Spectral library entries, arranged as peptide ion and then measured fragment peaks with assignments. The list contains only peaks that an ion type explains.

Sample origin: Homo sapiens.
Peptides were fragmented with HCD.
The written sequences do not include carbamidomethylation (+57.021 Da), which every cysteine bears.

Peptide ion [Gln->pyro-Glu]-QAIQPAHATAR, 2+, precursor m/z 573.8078
m/z=110.072; intensity=75; id=imm H
m/z=169.098; intensity=14; id=internal PA
m/z=175.120; intensity=84; id=y1
m/z=181.110; intensity=17; id=internal AH-CO
m/z=183.078; intensity=15; id=b2
m/z=209.106; intensity=41; id=internal AH
m/z=242.152; intensity=106; id=internal IQ
m/z=246.157; intensity=33; id=y2
m/z=268.168; intensity=186; id=a3
m/z=278.156; intensity=39; id=y5++
m/z=296.163; intensity=165; id=b3
m/z=306.158; intensity=22; id=internal PAH
m/z=313.189; intensity=56; id=internal AIQ
m/z=347.206; intensity=71; id=y3
m/z=362.201; intensity=28; id=y7++
m/z=377.196; intensity=30; id=internal PAHA
m/z=417.229; intensity=20; id=y8-H2O++
m/z=417.722; intensity=19; id=y8-NH3++
m/z=418.245; intensity=197; id=y4
m/z=424.221; intensity=45; id=b4
m/z=521.278; intensity=22; id=b5
m/z=538.281; intensity=17; id=y5-NH3
m/z=549.282; intensity=21; id=internal PAHATA
m/z=555.304; intensity=193; id=y5
m/z=626.341; intensity=110; id=y6
m/z=705.386; intensity=25; id=y7-H2O
m/z=706.369; intensity=56; id=y7-NH3
m/z=723.395; intensity=999; id=y7
m/z=833.444; intensity=18; id=y8-H2O
m/z=834.428; intensity=65; id=y8-NH3
m/z=851.461; intensity=37; id=y8
ID confidence: secure, 99%

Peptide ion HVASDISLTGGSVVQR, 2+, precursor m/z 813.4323
m/z=110.072; intensity=280; id=imm H
m/z=175.119; intensity=107; id=y1
m/z=209.140; intensity=692; id=a2
m/z=228.133; intensity=39; id=internal VQ
m/z=237.135; intensity=733; id=b2
m/z=244.129; intensity=17; id=internal GSV
m/z=290.161; intensity=205; id=b3-H2O
m/z=308.171; intensity=83; id=b3
m/z=387.188; intensity=19; id=internal ASDI
m/z=395.205; intensity=22; id=b4
m/z=403.209; intensity=40; id=b8-H2O++
m/z=510.230; intensity=127; id=b5
m/z=595.319; intensity=30; id=a6
m/z=623.312; intensity=124; id=b6
m/z=645.368; intensity=33; id=y6
m/z=692.330; intensity=35; id=b7-H2O
m/z=702.391; intensity=176; id=y7
m/z=710.349; intensity=45; id=b7
m/z=803.444; intensity=197; id=y8
m/z=804.433; intensity=257; id=p-H2O++
m/z=804.922; intensity=41; id=p-NH3++
m/z=823.423; intensity=28; id=b8
m/z=916.521; intensity=150; id=y9
m/z=924.468; intensity=35; id=b9
m/z=1003.558; intensity=381; id=y10
m/z=1116.633; intensity=190; id=y11
m/z=1231.661; intensity=127; id=y12
m/z=1318.691; intensity=206; id=y13
m/z=1389.735; intensity=999; id=y14
m/z=1488.778; intensity=104; id=y15
ID confidence: secure, 99%

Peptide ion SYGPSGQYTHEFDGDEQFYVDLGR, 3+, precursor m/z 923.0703
m/z=120.081; intensity=60; id=imm F
m/z=136.076; intensity=157; id=imm Y
m/z=175.119; intensity=71; id=y1
m/z=223.108; intensity=999; id=a2
m/z=232.140; intensity=100; id=y2
m/z=242.114; intensity=62; id=internal GPS
m/z=251.103; intensity=210; id=b2
m/z=308.124; intensity=90; id=b3
m/z=345.224; intensity=415; id=y3
m/z=370.175; intensity=49; id=internal PSGQ
m/z=460.251; intensity=354; id=y4
m/z=490.257; intensity=53; id=y8-H2O++
m/z=559.321; intensity=409; id=y5
m/z=722.383; intensity=764; id=y6
m/z=869.451; intensity=640; id=y7
m/z=913.915; intensity=72; id=y15++
m/z=949.891; intensity=52; id=b17++
m/z=980.493; intensity=90; id=y8-NH3
m/z=997.513; intensity=210; id=y8
m/z=1045.972; intensity=48; id=y17++
m/z=1101.483; intensity=29; id=y18-NH3++
m/z=1108.548; intensity=62; id=y9-H2O
m/z=1126.550; intensity=147; id=y9
m/z=1129.996; intensity=44; id=y19-NH3++
m/z=1138.493; intensity=87; id=y19++
m/z=1138.993; intensity=136; id=y19++ isotope
m/z=1182.016; intensity=78; id=y20++
m/z=1230.538; intensity=121; id=y21++
m/z=1250.063; intensity=59; id=y22-H2O++
m/z=1250.554; intensity=116; id=y22-NH3++
m/z=1259.065; intensity=322; id=y22++
m/z=1260.039; intensity=231; id=b22-NH3++
m/z=1298.606; intensity=152; id=y11
m/z=1413.642; intensity=76; id=y12
m/z=1560.689; intensity=93; id=y13
m/z=1689.752; intensity=58; id=y14
m/z=1690.763; intensity=66; id=y14 isotope
ID confidence: secure, 99%

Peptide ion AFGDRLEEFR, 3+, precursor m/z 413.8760
m/z=120.080; intensity=810; id=imm F
m/z=145.060; intensity=15; id=internal GD-CO
m/z=158.092; intensity=61; id=y1-NH3
m/z=173.055; intensity=31; id=internal GD
m/z=175.119; intensity=147; id=y1
m/z=191.117; intensity=410; id=a2
m/z=219.112; intensity=39; id=b2
m/z=305.160; intensity=52; id=y2-NH3
m/z=322.186; intensity=389; id=y2
m/z=329.156; intensity=47; id=internal GDR
m/z=416.718; intensity=41; id=y6-NH3++
m/z=425.231; intensity=237; id=y6++
m/z=433.219; intensity=12; id=y3-H2O
m/z=442.239; intensity=12; id=internal GDRL
m/z=451.228; intensity=89; id=y3
m/z=474.231; intensity=17; id=y7-NH3++
m/z=476.224; intensity=15; id=internal FGDR
m/z=482.744; intensity=36; id=y7++
m/z=502.250; intensity=21; id=y8-H2O++
m/z=502.743; intensity=29; id=y8-NH3++
m/z=511.255; intensity=999; id=y8++
m/z=528.276; intensity=29; id=internal RLEE
m/z=562.260; intensity=19; id=y4-H2O
m/z=576.276; intensity=39; id=y9-NH3++
m/z=580.271; intensity=127; id=y4
m/z=584.789; intensity=388; id=y9++
m/z=675.345; intensity=12; id=y5-H2O
m/z=693.355; intensity=144; id=y5
m/z=832.429; intensity=29; id=y6-NH3
m/z=947.455; intensity=13; id=y7-NH3
m/z=1004.477; intensity=39; id=y8-NH3
ID confidence: secure, 99%

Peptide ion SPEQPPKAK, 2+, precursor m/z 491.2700
m/z=129.103; intensity=122; id=y1-H2O
m/z=130.087; intensity=41; id=y1-NH3
m/z=147.113; intensity=66; id=y1
m/z=157.098; intensity=246; id=a2
m/z=167.082; intensity=17; id=b2-H2O
m/z=185.093; intensity=242; id=b2
m/z=199.108; intensity=38; id=internal PE-CO
m/z=200.140; intensity=21; id=y2-H2O
m/z=218.151; intensity=72; id=y2
m/z=226.156; intensity=36; id=internal PK
m/z=227.103; intensity=105; id=internal PE
m/z=240.099; intensity=54; id=internal EQ-H2O
m/z=258.109; intensity=57; id=internal EQ
m/z=270.680; intensity=17; id=y5++
m/z=296.125; intensity=123; id=b3-H2O
m/z=314.135; intensity=176; id=b3
m/z=323.209; intensity=127; id=internal PPK
m/z=326.196; intensity=23; id=y6-NH3++
m/z=346.245; intensity=26; id=y3
m/z=355.162; intensity=120; id=internal PEQ
m/z=390.225; intensity=47; id=y7-H2O++
m/z=394.246; intensity=29; id=internal PPKA
m/z=424.182; intensity=33; id=b4-H2O
m/z=425.167; intensity=18; id=b4-NH3
m/z=439.246; intensity=65; id=y8-NH3++
m/z=442.194; intensity=201; id=b4
m/z=443.299; intensity=113; id=y4
m/z=447.756; intensity=309; id=y8++
m/z=482.269; intensity=40; id=p-H2O++
m/z=540.352; intensity=999; id=y5
m/z=651.387; intensity=168; id=y6-NH3
m/z=668.411; intensity=95; id=y6
m/z=779.439; intensity=63; id=y7-H2O
m/z=797.453; intensity=194; id=y7
m/z=835.432; intensity=19; id=b8
ID confidence: probable, 90%